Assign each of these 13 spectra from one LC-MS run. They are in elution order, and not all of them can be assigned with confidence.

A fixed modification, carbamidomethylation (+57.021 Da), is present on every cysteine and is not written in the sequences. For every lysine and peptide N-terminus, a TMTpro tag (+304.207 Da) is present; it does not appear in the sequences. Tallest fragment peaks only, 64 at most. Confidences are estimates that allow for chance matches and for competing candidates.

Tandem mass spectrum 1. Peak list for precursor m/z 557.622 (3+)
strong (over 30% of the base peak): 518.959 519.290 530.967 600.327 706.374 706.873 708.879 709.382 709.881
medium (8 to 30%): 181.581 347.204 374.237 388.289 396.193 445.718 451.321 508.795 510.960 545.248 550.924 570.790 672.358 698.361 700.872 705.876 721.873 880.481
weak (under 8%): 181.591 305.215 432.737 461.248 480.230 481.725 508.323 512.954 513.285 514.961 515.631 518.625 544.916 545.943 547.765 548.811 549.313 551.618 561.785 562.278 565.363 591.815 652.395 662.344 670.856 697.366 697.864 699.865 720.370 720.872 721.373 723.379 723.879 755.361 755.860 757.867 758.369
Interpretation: S(ph)YRGNGSNK
ID confidence: 0.90
Ion assignments: 451.321 = y1 | 565.363 = y2 | 652.395 = y3 | 880.481 = y6 | 600.327 = y8^2 | 396.193 = b3^2 | 481.725 = b5^2 | 591.815 = y8-NH3^2 | 347.204 = b3-H3PO4^2 | 432.737 = b5-H3PO4^2 | 461.248 = b6-H3PO4^2 | 561.785 = b8-H3PO4^2 | 551.618 = precursor-H2O^3 | 305.215 = intact tag

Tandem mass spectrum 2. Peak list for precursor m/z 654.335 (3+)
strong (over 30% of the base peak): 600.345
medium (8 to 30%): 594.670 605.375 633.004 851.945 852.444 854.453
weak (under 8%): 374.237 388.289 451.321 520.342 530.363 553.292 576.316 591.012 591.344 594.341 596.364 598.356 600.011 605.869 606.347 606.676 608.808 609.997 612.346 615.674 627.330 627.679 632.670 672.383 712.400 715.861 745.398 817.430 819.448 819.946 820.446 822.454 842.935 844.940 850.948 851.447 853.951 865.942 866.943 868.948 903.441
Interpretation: S(ph)VREAGQHNM(ox)K
ID confidence: 0.90
Ion assignments: 451.321 = y1 | 598.356 = y2 | 712.400 = y3 | 553.292 = y7^2 | 745.398 = y10^2 | 608.808 = y8-H2O^2 | 576.316 = b8-H3PO4^2 | 633.004 = precursor-CH4SO^3

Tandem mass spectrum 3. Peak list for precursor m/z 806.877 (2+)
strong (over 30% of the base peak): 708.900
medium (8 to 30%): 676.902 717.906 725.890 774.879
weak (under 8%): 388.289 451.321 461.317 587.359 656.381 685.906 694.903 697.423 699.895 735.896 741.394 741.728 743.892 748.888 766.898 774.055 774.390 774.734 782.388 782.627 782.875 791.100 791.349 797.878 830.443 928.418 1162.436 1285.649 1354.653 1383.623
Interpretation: RGS(ph)S(ph)YM(ox)K
ID confidence: 0.80
Lower-ranked matches: RGS(ph)SY(ph)M(ox)K, 0.10
Same sequence; the site is what is uncertain.
Ion assignments under the best match: 451.321 = y1 | 928.418 = y4 | 461.317 = b1 | 1162.436 = b6 | 697.423 = y3-CH4SO | 830.443 = y4-H3PO4 | 587.359 = b3-H3PO4 | 774.879 = precursor-CH4SO^2 | 797.878 = precursor-H2O^2

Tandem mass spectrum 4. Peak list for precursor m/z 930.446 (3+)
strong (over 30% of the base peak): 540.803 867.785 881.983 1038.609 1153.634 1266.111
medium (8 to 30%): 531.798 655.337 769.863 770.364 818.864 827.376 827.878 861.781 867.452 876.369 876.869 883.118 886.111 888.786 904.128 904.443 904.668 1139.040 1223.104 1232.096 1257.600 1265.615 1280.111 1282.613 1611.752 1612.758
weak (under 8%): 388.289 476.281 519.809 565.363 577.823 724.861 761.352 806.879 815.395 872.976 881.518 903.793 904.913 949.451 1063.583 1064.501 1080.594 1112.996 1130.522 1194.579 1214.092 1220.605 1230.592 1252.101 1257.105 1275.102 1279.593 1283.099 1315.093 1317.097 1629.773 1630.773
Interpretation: GKEDDCS(ph)NDERTENK
ID confidence: 0.85
Lower-ranked matches: other, 0.15
Ion assignments: 565.363 = y2 | 476.281 = y5^2 | 1080.594 = y6 | 540.803 = y6^2 | 655.337 = y8^2 | 876.369 = y11^2 | 1038.609 = b4 | 519.809 = b4^2 | 1153.634 = b5 | 1112.996 = b13^2 | 1063.583 = y6-NH3 | 531.798 = y6-H2O^2 | 769.863 = y10-H3PO4^2 | 827.376 = y11-H3PO4^2 | 1611.752 = b9-H3PO4 | 770.364 = y10-H3PO4^2 M+1 | 827.878 = y11-H3PO4^2 M+1 | 876.869 = y11^2 M+1 | 1612.758 = b9-H3PO4 M+1

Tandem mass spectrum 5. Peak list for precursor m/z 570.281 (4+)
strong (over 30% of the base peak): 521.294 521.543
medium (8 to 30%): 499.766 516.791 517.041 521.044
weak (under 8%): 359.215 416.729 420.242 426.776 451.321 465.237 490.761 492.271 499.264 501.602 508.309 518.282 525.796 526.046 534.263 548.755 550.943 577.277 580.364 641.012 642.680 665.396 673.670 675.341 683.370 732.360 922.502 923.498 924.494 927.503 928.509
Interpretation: DKYS(ph)PS(ph)DHEK
ID confidence: 0.98
Ion assignments: 451.321 = y1 | 580.364 = y2 | 359.215 = y3^2 | 416.729 = y4^2 | 548.755 = y6^2 | 420.242 = b1 | 426.776 = b2^2 | 508.309 = b3^2 | 499.766 = y6-H3PO4^2 | 732.360 = b7-H3PO4^2

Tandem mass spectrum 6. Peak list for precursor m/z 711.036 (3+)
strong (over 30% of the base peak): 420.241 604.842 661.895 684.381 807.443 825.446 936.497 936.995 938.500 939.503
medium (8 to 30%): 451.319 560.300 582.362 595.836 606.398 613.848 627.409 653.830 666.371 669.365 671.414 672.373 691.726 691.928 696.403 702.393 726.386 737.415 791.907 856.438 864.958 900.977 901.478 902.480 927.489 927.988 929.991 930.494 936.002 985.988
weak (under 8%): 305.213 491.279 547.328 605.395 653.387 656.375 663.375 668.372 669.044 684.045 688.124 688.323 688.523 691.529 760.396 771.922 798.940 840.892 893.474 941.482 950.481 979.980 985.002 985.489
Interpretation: DAS(ph)TKDENMK
ID confidence: 0.98
Ion assignments: 451.319 = y1 | 582.362 = y2 | 696.403 = y3 | 825.446 = y4 | 737.415 = y7^2 | 856.438 = y9^2 | 420.241 = b1 | 491.279 = b2 | 653.830 = b6^2 | 840.892 = b9^2 | 771.922 = y8-H3PO4^2 | 560.300 = b3-H3PO4 | 547.328 = b5-H3PO4^2 | 604.842 = b6-H3PO4^2 | 669.365 = b7-H3PO4^2 | 726.386 = b8-H3PO4^2 | 791.907 = b9-H3PO4^2 | 305.213 = intact tag

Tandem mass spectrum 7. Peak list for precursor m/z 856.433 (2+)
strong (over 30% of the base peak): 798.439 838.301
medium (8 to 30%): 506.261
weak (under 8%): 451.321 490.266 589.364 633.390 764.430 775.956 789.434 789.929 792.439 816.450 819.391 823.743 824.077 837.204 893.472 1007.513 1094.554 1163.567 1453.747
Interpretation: SQLMENSS(ph)K
ID confidence: 0.85
Lower-ranked matches: other, 0.15
Ion assignments: 451.321 = y1 | 819.391 = y4 | 633.390 = b3 | 764.430 = b4 | 893.472 = b5 | 1007.513 = b6 | 1094.554 = b7 | 1163.567 = b8-H3PO4

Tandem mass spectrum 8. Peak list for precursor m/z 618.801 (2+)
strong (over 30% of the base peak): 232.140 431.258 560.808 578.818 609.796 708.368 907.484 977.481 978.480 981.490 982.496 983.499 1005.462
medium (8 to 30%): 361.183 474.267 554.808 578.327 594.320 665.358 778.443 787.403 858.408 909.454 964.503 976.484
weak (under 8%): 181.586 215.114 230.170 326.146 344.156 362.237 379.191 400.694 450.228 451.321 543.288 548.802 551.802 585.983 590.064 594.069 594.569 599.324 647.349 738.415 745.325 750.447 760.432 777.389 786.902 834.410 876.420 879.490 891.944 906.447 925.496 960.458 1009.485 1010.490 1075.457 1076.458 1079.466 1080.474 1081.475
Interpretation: GS(ph)FSIEGR
ID confidence: 0.99
Ion assignments: 232.140 = y2 | 361.183 = y3 | 474.267 = y4 | 708.368 = y6 | 362.237 = b1 | 876.420 = b5 | 1005.462 = b6 | 215.114 = y2-NH3 | 344.156 = y3-NH3 | 543.288 = y5-H2O | 777.389 = y7-H3PO4 | 431.258 = b2-H3PO4 | 578.327 = b3-H3PO4 | 665.358 = b4-H3PO4 | 745.325 = b4-H2O | 778.443 = b5-H3PO4 | 858.408 = b5-H2O | 907.484 = b6-H3PO4 | 964.503 = b7-H3PO4 | 609.796 = precursor-H2O^2

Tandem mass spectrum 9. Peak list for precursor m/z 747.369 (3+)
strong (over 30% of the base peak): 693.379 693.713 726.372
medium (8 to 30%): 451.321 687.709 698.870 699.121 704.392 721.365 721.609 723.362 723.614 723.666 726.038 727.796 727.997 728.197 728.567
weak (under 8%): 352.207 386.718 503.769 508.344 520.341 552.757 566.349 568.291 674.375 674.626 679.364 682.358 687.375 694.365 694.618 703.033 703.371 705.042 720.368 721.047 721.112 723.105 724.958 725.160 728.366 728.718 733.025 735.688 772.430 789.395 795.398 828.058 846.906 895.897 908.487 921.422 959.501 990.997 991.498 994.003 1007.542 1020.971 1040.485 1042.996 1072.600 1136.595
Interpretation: QNTM(ox)IVESFS(ph)HDK
ID confidence: 0.85
Lower-ranked matches: QNTM(ox)IVES(ph)FSHDK, 0.05
Same sequence; the site is what is uncertain.
Ion assignments under the best match: 451.321 = y1 | 566.349 = y2 | 352.207 = y3^2 | 552.757 = y6^2 | 723.362 = y9^2 | 795.398 = b4 | 908.487 = b5 | 1007.542 = b6 | 1136.595 = b7 | 772.430 = y4-H3PO4 | 386.718 = y4-H3PO4^2 | 503.769 = y6-H3PO4^2 | 568.291 = y7-H3PO4^2 | 674.375 = y9-H3PO4^2 | 895.897 = y12-NH3^2 | 1072.600 = b7-CH4SO | 726.038 = precursor-CH4SO^3

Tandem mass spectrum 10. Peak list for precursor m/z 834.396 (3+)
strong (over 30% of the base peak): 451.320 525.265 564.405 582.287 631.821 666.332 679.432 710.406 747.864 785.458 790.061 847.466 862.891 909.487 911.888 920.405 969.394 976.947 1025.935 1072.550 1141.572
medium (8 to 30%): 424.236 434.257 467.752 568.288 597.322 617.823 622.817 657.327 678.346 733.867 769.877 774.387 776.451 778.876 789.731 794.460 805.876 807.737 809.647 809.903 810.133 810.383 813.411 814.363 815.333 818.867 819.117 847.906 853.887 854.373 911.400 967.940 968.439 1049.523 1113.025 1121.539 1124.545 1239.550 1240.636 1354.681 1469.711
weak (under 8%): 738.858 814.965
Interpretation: EYIHSDNVS(ph)YDDDIK
ID confidence: 0.99
Ion assignments: 451.320 = y1 | 564.405 = y2 | 679.432 = y3 | 794.460 = y4 | 909.487 = y5 | 1072.550 = y6 | 1239.550 = y7 | 434.257 = b1 | 597.322 = b2 | 710.406 = b3 | 847.466 = b4 | 424.236 = b4^2 | 467.752 = b5^2 | 1049.523 = b6 | 525.265 = b6^2 | 582.287 = b7^2 | 631.821 = b8^2 | 854.373 = b11^2 | 911.888 = b12^2 | 969.394 = b13^2 | 1025.935 = b14^2 | 776.451 = y4-H2O | 1141.572 = y7-H3PO4 | 1240.636 = y8-H3PO4 | 1354.681 = y9-H3PO4 | 1469.711 = y10-H3PO4 | 778.876 = y11-H3PO4^2 | 622.817 = b8-H2O^2 | 666.332 = b9-H3PO4^2 | 747.864 = b10-H3PO4^2 | 862.891 = b12-H3PO4^2 | 920.405 = b13-H3PO4^2 | 976.947 = b14-H3PO4^2

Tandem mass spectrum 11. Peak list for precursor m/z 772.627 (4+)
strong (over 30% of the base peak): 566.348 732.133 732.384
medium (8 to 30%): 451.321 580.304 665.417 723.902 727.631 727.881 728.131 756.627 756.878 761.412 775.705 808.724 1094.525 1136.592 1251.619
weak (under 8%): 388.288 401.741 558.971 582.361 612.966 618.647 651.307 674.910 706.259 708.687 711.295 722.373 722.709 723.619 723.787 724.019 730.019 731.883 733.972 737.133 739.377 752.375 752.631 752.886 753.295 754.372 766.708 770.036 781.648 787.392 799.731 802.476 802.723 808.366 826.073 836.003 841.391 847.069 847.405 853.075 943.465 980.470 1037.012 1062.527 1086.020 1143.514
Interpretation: NINDFLDDHM(ox)RAQS(ph)IDHVDK
ID confidence: 0.90
Ion assignments: 451.321 = y1 | 566.348 = y2 | 665.417 = y3 | 802.476 = y4 | 401.741 = y4^2 | 612.966 = y12^3 | 651.307 = y13^3 | 761.412 = b4 | 1136.592 = b7 | 1251.619 = b8 | 1143.514 = b16^2 | 808.366 = b17^3 | 841.391 = b18^3 | 980.470 = b14-H3PO4^2 | 1037.012 = b15-H3PO4^2 | 1094.525 = b16-H3PO4^2 | 756.627 = precursor-CH4SO^4 | 756.878 = precursor-CH4SO^4 M+1

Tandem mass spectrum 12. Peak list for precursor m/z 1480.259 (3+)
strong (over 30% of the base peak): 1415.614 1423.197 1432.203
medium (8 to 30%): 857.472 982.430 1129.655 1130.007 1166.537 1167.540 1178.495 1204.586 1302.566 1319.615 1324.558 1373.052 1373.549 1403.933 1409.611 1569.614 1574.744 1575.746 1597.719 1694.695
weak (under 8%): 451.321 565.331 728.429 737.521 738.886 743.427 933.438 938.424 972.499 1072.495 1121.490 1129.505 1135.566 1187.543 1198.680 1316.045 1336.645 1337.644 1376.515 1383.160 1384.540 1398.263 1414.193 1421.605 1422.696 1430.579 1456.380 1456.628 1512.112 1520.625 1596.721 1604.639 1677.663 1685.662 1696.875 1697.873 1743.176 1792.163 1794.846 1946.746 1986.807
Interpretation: KNYDS(ph)YDNCDNYDNCDNYDS(ph)YDNYEK
ID confidence: 0.99
Ion assignments: 451.321 = y1 | 743.427 = y3 | 857.472 = y4 | 972.499 = y5 | 1135.566 = y6 | 1302.566 = y7 | 1694.695 = y10 | 737.521 = b1 | 1129.655 = b4 | 565.331 = b4^2 | 1574.744 = b7 | 982.430 = b10^2 | 1178.495 = b13^2 | 1373.052 = b16^2 | 1204.586 = y7-H3PO4 | 1319.615 = y8-H3PO4 | 1596.721 = y10-H3PO4 | 1677.663 = y10-NH3 | 1198.680 = b5-H3PO4 | 738.886 = b7-H3PO4^2 | 933.438 = b10-H3PO4^2 | 1129.505 = b13-H3PO4^2 | 1130.007 = b13-H3PO4^2 M+1 | 1373.549 = b16^2 M+1 | 1575.746 = b7 M+1 | 1597.719 = y10-H3PO4 M+1

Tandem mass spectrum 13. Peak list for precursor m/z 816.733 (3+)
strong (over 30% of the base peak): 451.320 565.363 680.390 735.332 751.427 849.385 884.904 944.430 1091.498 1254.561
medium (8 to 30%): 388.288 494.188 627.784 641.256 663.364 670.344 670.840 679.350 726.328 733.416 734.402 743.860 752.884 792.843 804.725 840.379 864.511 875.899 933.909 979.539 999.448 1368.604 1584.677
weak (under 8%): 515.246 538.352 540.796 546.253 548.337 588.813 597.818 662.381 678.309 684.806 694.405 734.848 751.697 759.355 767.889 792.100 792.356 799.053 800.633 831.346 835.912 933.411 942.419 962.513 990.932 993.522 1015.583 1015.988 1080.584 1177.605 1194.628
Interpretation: ETT(ph)DLFYNTDLADNK
ID confidence: 0.55
Lower-ranked matches: ET(ph)TDLFYNTDLADNK, 0.45
Same sequence; the site is what is uncertain.
Ion assignments under the best match: 451.320 = y1 | 565.363 = y2 | 680.390 = y3 | 751.427 = y4 | 864.511 = y5 | 979.539 = y6 | 1080.584 = y7 | 540.796 = y7^2 | 1194.628 = y8 | 597.818 = y8^2 | 679.350 = y9^2 | 752.884 = y10^2 | 831.346 = b4 | 944.430 = b5 | 1091.498 = b6 | 1254.561 = b7 | 1368.604 = b8 | 1584.677 = b10 | 548.337 = y2-NH3 | 662.381 = y3-H2O | 663.364 = y3-NH3 | 733.416 = y4-H2O | 734.402 = y4-NH3 | 962.513 = y6-NH3 | 1177.605 = y8-NH3 | 588.813 = y8-H2O^2 | 670.344 = y9-H2O^2 | 670.840 = y9-NH3^2 | 999.448 = y14-NH3^2 | 993.522 = b6-H3PO4 | 494.188 = int. YNTD

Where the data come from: This one is from Plasmodium falciparum 3D7. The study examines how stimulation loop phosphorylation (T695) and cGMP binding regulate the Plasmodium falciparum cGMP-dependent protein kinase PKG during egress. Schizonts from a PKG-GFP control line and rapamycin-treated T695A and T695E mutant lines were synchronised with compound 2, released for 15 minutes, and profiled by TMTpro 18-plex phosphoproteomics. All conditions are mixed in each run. Conditions of this sample: strain: 3D7; material: schizonts; treatment: compound 2 for 2 h then washout for 15 min; extract: phosphopeptides (SMOAC TiO2 and Fe-NTA), high pH reversed-phase fraction; tmt mix: PKG-GFP control, pkg T695A and pkg T695E lines (rapamycin treated), 3 biological x 2 technical replicates; fraction: 4. The proteins had been digested by trypsin. The spectra come from Orbitrap Eclipse, and fragmentation was by CID.